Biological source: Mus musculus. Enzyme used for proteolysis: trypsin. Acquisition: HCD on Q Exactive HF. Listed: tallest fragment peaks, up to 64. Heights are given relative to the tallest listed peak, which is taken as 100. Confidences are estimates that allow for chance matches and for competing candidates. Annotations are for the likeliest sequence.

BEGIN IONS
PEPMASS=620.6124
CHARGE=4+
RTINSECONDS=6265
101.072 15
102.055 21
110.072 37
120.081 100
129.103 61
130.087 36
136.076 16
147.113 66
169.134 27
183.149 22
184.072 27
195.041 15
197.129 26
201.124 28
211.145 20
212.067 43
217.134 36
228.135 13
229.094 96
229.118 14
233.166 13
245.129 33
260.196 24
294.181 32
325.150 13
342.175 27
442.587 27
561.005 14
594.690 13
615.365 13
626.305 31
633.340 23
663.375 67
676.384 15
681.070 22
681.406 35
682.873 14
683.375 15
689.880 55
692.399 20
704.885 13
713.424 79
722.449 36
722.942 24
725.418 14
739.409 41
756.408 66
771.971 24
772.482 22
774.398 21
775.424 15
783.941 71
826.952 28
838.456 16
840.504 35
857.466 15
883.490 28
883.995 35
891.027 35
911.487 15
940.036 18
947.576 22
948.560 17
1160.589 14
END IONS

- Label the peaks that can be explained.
  147.113 [y1], 260.196 [y2], 772.482 [y7], 615.365 [y11^2], 722.449 [y13^2], 771.971 [y14^2], 840.504 [y15^2], 891.027 [y16^2], 947.576 [y17^2], 681.070 [y18^3], 713.424 [y19^3], 229.094 [b2], 342.175 [b3], 129.103 [y1-18], 130.087 [y1-17], 212.067 [b2-17], 325.150 [b3-17], 110.072 [immonium H], 120.081 [immonium F], 681.406 [y18^3+i]

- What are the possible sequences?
  NNLPFLTHVTLPRFGATNIILK
Reliability: 99%

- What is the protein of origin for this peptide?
  Acyl-CoA:lysophosphatidylglycerol acyltransferase 1 (Lpgat1, Q91YX5), residues 202 to 223.

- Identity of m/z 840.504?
  m/z: 840.504 | Ion: y15^2 | Description: the last 15 residues (HVTLPRFGATNIILK), charge 2+